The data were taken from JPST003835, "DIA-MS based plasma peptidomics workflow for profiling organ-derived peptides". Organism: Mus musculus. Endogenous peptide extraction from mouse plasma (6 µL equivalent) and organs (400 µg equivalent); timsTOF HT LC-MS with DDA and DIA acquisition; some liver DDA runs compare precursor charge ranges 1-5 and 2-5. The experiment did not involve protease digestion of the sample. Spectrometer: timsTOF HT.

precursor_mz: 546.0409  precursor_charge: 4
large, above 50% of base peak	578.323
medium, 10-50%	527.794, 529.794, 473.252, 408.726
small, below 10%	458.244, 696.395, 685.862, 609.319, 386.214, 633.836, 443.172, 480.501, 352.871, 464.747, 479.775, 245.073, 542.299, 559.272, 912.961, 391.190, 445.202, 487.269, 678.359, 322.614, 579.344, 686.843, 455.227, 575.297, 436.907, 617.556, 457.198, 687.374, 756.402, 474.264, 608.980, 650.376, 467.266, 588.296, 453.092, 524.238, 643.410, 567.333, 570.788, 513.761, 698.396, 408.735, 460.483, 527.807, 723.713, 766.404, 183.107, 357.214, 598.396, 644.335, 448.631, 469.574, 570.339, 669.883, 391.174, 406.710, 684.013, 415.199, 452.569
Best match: IDKPLEDSQPLEMVGPRRT - 90%
PTMs: none
Molecular formula: C93H157N27O31S
Calculated mass: 2180.1260 Da
Precursor error: +3.9 ppm
Share of listed intensity explained: 41%
Cleavages seen: 7 of 18
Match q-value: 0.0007
Source protein: Inter-alpha-trypsin inhibitor heavy chain H1 (Itih1, Q61702)
Neutral mass: 2180.134 Da
Peak identities: [(357.214, "b3"), (408.726, "y7++"), (473.252, "y8++"), (513.761, "b9++"), (529.794, "y9++"), (578.323, "y10++"), (608.980, "y16+++"), (609.319, "y16+++ isotope"), (633.836, "y11-NH3++"), (685.862, "y12++"), (696.395, "b6"), (912.961, "y16++")]